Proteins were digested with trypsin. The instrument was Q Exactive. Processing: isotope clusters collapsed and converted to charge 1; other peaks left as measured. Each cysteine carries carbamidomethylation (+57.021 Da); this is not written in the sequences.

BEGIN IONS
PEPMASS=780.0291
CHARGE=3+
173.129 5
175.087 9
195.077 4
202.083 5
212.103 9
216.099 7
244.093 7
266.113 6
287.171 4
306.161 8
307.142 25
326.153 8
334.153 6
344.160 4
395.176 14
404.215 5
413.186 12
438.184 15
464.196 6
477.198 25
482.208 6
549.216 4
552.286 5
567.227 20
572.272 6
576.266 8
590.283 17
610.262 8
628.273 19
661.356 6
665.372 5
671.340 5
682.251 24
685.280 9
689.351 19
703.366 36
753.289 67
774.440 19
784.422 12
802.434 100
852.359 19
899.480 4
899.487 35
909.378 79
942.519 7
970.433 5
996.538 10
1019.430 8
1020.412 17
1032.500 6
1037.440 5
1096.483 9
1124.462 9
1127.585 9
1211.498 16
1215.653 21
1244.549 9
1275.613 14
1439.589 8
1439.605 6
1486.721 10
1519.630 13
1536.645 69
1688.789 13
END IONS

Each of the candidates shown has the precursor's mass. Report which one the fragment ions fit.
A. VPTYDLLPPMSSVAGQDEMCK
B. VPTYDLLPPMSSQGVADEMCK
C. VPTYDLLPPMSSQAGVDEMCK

B
Matches among the b and y ions: 15 for A, 19 for B and 16 for C.

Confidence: 99%
Peak identities: 802.43 -> b7; 909.38 -> y8; 1536.65 -> y14; 753.29 -> y6; 703.37 -> internal PTYDLL; 899.49 -> b8; 307.14 -> y2; 477.20 -> internal PTYD; 682.25 -> y5; 567.23 -> y4; 628.27 -> internal PPMSSQ; 689.35 -> b6; 852.36 -> y7; 774.44 -> a7; 590.28 -> internal PTYDL; 1020.41 -> y9-NH3; 1211.50 -> y11; 438.18 -> y3; 1519.63 -> y14-NH3; 413.19 -> internal PPMS; 784.42 -> b7-H2O; 996.54 -> b9; 1486.72 -> b14; 1127.59 -> b10; 1124.46 -> y10; 326.15 -> internal PPM; 576.27 -> b5; 1439.59 -> y13; 1019.43 -> y9-H2O; 216.10 -> internal SQ; 661.36 -> a6; 1037.44 -> y9; 671.34 -> b6-H2O; 549.22 -> y4-H2O